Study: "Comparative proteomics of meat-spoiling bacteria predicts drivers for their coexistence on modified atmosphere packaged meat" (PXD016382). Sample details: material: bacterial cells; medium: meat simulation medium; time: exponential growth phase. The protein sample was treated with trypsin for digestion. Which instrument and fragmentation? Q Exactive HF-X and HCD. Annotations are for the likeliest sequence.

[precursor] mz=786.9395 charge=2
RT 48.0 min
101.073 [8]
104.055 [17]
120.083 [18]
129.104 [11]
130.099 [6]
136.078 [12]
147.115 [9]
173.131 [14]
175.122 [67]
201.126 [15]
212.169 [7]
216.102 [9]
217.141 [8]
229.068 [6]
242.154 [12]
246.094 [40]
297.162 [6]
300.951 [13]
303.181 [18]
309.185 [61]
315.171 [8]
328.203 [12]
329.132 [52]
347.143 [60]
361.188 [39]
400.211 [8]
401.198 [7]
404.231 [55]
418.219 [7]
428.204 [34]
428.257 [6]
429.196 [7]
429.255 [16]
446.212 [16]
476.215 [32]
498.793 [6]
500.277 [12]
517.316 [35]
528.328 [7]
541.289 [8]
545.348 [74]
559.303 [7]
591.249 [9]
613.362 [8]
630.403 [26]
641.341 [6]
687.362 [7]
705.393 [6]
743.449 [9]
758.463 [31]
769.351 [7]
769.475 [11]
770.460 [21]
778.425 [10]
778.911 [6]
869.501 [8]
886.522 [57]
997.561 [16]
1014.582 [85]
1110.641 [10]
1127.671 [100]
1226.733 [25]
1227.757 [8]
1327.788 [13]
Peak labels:
- 175.122: y1
- 303.181: y2
- 404.231: y3
- 517.316: y4
- 630.403: y5
- 758.463: y6
- 886.522: y7
- 1014.582: y8
- 1127.671: y9
- 1226.733: y10
- 1327.788: y11
- 246.094: b2
- 347.143: b3
- 446.212: b4
- 559.303: b5
- 687.362: b6
- 869.501: y7-NH3
- 997.561: y8-NH3
- 498.793: y8-H2O++
- 1110.641: y9-NH3
- 229.068: b2-NH3
- 329.132: b3-H2O
- 428.204: b4-H2O
- 541.289: b5-H2O
- 418.219: a4
- 778.425: parent-NH3++
- 173.131: internal TV-CO
- 201.126: internal TV
- 216.102: internal NT
- 242.154: internal LQ
- 297.162: internal NTV-H2O
- 315.171: internal NTV
- 428.257: internal NTVL
- 101.073: immonium Q
- 104.055: immonium M
Assignment: MNTVLQQQLLTQR
Certainty: 99%
Elemental formula: C66H117N21O21S; Calculated monoisotopic mass: 1571.8454 Da; Explained intensity: 67%; Bond coverage: 11 of 12; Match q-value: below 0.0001; Species: Carnobacterium divergens; Order taken from the database: M1-N2